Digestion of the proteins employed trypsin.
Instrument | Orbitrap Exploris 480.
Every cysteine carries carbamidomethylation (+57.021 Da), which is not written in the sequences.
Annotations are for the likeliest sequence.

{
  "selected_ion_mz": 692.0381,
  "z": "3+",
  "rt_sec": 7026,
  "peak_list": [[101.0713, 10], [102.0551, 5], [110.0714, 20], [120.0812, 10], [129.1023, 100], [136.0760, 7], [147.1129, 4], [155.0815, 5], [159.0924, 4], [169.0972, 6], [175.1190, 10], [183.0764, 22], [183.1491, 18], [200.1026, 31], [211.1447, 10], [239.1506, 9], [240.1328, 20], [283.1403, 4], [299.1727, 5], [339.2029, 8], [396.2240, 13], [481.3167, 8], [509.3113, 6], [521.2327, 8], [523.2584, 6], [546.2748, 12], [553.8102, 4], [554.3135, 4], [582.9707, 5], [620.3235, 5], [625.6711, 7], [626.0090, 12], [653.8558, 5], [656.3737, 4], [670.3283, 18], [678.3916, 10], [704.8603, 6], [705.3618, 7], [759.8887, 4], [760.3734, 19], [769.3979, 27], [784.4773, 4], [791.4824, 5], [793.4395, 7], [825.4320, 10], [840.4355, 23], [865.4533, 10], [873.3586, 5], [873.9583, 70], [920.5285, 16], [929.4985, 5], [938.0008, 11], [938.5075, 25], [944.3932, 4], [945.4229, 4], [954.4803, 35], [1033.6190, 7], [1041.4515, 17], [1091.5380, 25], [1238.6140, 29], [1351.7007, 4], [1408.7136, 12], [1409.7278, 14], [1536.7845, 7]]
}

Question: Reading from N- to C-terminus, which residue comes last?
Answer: Arginine, i.e. R.

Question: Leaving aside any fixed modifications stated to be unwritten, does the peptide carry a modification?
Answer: No modification to report.

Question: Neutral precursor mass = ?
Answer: The calculation (m/z − 1.00728) × 3 returns 2073.092 Da.

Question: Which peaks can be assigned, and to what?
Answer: y1 (175.12) | y4 (523.26) | y5 (670.33) | y6 (769.40) | y7 (840.44) | y8 (954.48) | y9 (1091.54) | y9 2+ (546.27) | y10 (1238.61) | y11 (1351.70) | y12 (1408.71) | y12 2+ (704.86) | y13 (1536.78) | y14 2+ (825.43) | y15 2+ (873.96) | y15 3+ (582.97) | y16 2+ (938.00) | y16 3+ (625.67) | b2 (200.10) | y13-H2O 2+ (759.89) | y13-NH3 2+ (760.37) | y15-NH3 2+ (865.45) | y16-NH3 2+ (929.50) | b2-NH3 (183.08) | internal-PL-CO (183.15) | internal-PL (211.14) | internal-LQG (299.17) | internal-PLQ (339.20) | internal-PLQG (396.22) | internal-PLQGI (509.31) | internal-PLQGIF (656.37) | Imm-Q (101.07) | Imm-H (110.07) | Imm-F (120.08) | y16 3+ isotope (626.01) | y12 2+ isotope (705.36) | y12 isotope (1409.73)

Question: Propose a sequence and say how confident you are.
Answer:
* AQKPLQGIFHNAVFNSFR - 0.99